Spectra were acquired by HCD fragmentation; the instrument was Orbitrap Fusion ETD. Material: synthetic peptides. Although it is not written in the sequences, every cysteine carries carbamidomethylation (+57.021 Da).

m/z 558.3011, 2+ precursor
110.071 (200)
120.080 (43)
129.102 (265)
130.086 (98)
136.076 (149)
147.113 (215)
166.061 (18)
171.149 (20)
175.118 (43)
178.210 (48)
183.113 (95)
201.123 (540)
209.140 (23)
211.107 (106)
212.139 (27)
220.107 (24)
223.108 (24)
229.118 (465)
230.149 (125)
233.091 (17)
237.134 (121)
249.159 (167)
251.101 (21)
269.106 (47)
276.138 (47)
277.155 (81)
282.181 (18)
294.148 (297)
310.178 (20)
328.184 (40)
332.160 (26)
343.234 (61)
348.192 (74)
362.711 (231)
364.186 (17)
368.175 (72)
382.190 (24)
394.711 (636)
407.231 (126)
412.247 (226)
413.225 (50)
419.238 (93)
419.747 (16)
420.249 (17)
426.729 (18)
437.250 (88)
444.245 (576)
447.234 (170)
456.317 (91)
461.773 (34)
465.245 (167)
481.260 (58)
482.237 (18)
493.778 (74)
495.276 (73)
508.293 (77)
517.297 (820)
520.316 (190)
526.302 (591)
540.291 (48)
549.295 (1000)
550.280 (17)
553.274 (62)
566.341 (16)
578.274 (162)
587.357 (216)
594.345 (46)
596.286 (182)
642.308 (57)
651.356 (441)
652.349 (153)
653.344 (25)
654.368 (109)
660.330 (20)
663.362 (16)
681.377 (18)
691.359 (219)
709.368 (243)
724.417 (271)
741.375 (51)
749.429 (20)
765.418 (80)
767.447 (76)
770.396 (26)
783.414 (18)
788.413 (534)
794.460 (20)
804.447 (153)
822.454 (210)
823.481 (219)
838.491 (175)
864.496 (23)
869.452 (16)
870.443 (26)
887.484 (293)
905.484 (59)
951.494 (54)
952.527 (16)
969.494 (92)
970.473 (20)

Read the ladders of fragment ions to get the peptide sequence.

The precursor ion at m/z 558.3011 carries charge 2+, so its neutral mass is 1114.588 Da.

Here is the y series, read from the C-terminus and starting from water plus a proton (19.018):
y1 147.113: +128.095 = K
y2 294.148: +147.035 = M(+15.99)
y3 407.231: +113.083 = L/I
y4 520.316: +113.085 = L/I
y5 651.356: +131.040 = M
y6 788.413: +137.057 = H
y7 887.484: +99.071 = V
MH+ minus the last y ion: 228.11 = a mass that would fit D + L/I, or E + V, or M + P

b ladder as read from the N-terminus, with a proton (1.007) as the base:
b2 229.118: +228.111 = a mass that would fit D + L/I, or E + V, or M + P
b3 328.184: +99.066 = V
b4 465.245: +137.061 = H
b5 596.286: +131.041 = M
b6 709.368: +113.082 = L/I
b7 822.454: +113.086 = L/I
b8 969.494: +147.040 = M(+15.99)
Final b -> MH+ less water: 128.09 = K

The steps fix [228.111 Da]VHMLLM[Oxidation]K, where a mass stands for residues that they leave open. Leu and Ile weigh the same, so both are written L.

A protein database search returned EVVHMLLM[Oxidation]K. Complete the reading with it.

228.111 Da is EV, whose residues add up to 228.111.
The peptide's calculated mass is 1114.588 Da.

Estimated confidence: 99%
Ion assignments: 110.071 immonium H | 129.102 y1-H2O | 130.086 y1-NH3 | 147.113 y1 | 201.123 a2 | 209.140 int VH-CO | 211.107 b2-H2O | 229.118 b2 | 230.149 y2-CH4SO | 237.134 int VH | 269.106 int HM | 276.138 y2-H2O | 294.148 y2 | 310.178 b3-H2O | 328.184 b3 | 343.234 y3-CH4SO | 362.711 y6-CH4SO++ | 368.175 int VHM | 382.190 int HML | 394.711 y6++ | 407.231 y3 | 412.247 y7-CH4SO++ | 437.250 a4 | 444.245 y7++ | 447.234 b4-H2O | 456.317 y4-CH4SO | 461.773 y8-CH4SO++ | 465.245 b4 | 481.260 int VHML | 493.778 y8++ | 495.276 int HMLL | 520.316 y4 | 526.302 precursor-CH4SO++ | 549.295 precursor-H2O++ | 578.274 b5-H2O | 587.357 y5-CH4SO | 596.286 b5 | 651.356 y5 | 652.349 y5 13C | 653.344 y5 13C2 | 681.377 a6 | 691.359 b6-H2O | 709.368 b6 | 724.417 y6-CH4SO | 788.413 y6 | 794.460 a7 | 804.447 b7-H2O | 822.454 b7 | 823.481 y7-CH4SO | 887.484 y7 | 905.484 b8-CH4SO | 969.494 b8